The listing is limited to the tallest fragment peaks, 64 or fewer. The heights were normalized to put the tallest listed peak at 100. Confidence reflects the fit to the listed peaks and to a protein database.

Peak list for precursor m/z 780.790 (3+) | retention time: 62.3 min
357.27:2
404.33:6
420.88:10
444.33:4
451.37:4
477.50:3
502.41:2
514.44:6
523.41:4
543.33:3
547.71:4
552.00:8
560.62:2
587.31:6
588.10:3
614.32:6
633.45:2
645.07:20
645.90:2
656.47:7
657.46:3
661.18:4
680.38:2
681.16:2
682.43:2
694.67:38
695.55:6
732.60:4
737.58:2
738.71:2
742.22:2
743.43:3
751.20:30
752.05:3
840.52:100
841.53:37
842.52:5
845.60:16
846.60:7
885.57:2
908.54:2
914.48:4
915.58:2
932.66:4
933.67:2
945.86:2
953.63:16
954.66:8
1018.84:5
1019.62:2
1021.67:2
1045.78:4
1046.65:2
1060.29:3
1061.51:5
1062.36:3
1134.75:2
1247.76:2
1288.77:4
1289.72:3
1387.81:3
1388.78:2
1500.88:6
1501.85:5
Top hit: [iTRAQ8plex]-VTQVLSLGADVLPEYK[iTRAQ8plex]
Posterior probability: 99%
Modified residues: an iTRAQ 8-plex tag on the N-terminus and an iTRAQ 8-plex tag on K16
Formula: C93[13C]14H178N24[15N]2O31
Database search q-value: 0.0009
Neutral mass: 2339.348 Da
Interpreted peaks: y1 = 451.37; y2 = 614.32; y3 = 743.43; y4 = 840.52; y4²⁺ = 420.88; y5 = 953.63; b1 = 404.33; b3 = 633.45; b4 = 732.60; b5 = 845.60; b6 = 932.66; b7 = 1045.78; b8²⁺ = 552.00; b10 = 1288.77; b10²⁺ = 645.07; b11 = 1387.81; b11²⁺ = 694.67; b12 = 1500.88; b12²⁺ = 751.20; y4+i = 841.53; b5+i = 846.60; b6+i = 933.67; y5+i = 954.66; b7+i = 1046.65; b10+i = 1289.72; b11+i = 1388.78; b12+i = 1501.85

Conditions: The material is from Rattus rattus. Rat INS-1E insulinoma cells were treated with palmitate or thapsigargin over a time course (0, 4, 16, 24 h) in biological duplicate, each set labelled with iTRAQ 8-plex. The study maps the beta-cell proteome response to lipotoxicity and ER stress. Sample conditions: material: INS-1E insulinoma cells; strain: INS-1E. The digest was prepared with trypsin. Acquisition: CID on LTQ Orbitrap Velos. Expect fragment mass errors of up to 0.5 m/z.